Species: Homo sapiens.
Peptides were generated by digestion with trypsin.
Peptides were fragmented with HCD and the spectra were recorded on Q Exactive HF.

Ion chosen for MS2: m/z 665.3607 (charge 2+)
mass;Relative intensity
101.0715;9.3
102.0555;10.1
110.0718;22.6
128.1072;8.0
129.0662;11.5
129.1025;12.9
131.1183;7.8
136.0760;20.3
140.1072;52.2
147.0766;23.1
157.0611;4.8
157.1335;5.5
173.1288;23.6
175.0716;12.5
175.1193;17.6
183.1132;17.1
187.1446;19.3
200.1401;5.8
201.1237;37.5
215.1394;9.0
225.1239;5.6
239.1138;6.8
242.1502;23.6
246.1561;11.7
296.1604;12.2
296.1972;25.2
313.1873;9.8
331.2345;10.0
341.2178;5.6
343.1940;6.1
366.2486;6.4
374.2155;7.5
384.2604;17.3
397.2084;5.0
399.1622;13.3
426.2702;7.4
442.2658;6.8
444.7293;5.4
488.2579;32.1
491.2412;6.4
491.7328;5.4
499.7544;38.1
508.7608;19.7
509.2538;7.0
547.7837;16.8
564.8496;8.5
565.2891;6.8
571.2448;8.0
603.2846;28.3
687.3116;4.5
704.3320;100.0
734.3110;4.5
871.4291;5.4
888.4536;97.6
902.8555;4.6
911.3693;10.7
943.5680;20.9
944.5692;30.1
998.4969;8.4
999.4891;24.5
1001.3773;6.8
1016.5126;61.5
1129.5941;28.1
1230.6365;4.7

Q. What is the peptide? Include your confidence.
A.
1. VTIQK(prop)TDNQAR [90%]

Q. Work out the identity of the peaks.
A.
101.0715	immonium Q
173.1288	a2
175.1193	y1
183.1132	b2-H2O
187.1446	internal-TI-CO
201.1237	b2
215.1394	internal-TI
242.1502	internal-IQ
246.1561	y2
296.1972	b3-H2O
313.1873	internal-QK(prop)
374.2155	y3
426.2702	internal-IQK(prop)
442.2658	b4
444.7293	y7 2+
488.2579	y4
499.7544	y8-H2O 2+
508.7608	y8 2+
603.2846	y5
687.3116	y6-NH3
704.3320	y6
871.4291	y7-NH3
888.4536	y7
998.4969	y8-H2O
999.4891	y8-NH3
1016.5126	y8
1129.5941	y9
1230.6365	y10

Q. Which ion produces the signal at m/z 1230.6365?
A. The m/z 1230.6365 peak is y10, meaning the last 10 residues (TIQKTDNQAR), charge 1+.

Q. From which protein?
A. 3-keto-steroid reductase/17-beta-hydroxysteroid dehydrogenase 7 (HSD17B7, P56937), residues 325 to 335.

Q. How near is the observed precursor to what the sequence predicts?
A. The computed m/z is 665.3597; the error is therefore +1.5 ppm.

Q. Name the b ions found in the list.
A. b2 and b4.